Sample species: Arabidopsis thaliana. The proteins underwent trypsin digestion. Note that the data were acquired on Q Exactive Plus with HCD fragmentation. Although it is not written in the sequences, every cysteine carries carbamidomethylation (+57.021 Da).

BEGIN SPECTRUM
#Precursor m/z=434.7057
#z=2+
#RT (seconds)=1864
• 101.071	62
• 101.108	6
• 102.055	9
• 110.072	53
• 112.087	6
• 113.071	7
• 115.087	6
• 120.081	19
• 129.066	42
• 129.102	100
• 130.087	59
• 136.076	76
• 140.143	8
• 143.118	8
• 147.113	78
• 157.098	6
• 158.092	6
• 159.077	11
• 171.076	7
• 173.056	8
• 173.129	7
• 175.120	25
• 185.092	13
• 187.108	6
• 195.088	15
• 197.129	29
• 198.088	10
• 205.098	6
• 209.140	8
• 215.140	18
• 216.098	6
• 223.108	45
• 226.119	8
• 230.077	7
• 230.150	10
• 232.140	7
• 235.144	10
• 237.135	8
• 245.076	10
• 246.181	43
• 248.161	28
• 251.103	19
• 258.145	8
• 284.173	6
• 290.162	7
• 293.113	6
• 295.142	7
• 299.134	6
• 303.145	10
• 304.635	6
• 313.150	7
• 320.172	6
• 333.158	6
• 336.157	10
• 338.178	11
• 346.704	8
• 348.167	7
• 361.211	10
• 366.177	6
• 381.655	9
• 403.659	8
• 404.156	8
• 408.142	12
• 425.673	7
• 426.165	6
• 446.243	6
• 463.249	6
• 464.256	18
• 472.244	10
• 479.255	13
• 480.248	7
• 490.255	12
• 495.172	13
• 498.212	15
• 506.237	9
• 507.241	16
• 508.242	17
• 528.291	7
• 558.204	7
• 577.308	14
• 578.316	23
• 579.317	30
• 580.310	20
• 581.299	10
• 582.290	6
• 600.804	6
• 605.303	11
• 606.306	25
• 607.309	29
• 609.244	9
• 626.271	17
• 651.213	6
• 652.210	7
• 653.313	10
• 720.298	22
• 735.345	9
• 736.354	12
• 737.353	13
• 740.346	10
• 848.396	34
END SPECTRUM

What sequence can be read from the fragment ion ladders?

Precursor at m/z 434.7057 and 2+, hence neutral mass 867.397 Da.

Reading from the C-terminal end, the y series starts at water plus a proton (19.018):
y1 147.113: +128.095 = K
y2 246.181: +99.068 = V
y3 361.211: +115.030 = D
y4 490.255: +129.044 = E
y5 653.313: +163.058 = Y
y6 740.346: +87.033 = S
Taking the last y ion from MH+ leaves 128.06 = perhaps Q, or A + G (order unknown)

b ladder, starting at 1.007 for a proton, read from the N-terminus:
b 129.066: +128.059 = perhaps Q, or A + G (order unknown)
b 216.098: +87.032 = S

From these steps alone: (128.059 Da)SYEDVK.

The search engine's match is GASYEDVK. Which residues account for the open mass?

128.059 Da is GA, whose residues add up to 128.059.
Total: 867.397 Da calculated, 867.397 Da from the precursor.

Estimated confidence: 99%
Annotation:
129.10: y1-H2O
147.11: y1
136.08: Y immonium
101.07: a2
130.09: y1-NH3
246.18: y2
129.07: b2
495.17: int(SYED)
408.14: int(YED)
490.26: y4
472.24: y4-H2O
361.21: y3
740.35: y6
653.31: y5
198.09: b3-H2O
102.06: E immonium
216.10: b3
101.11: K immonium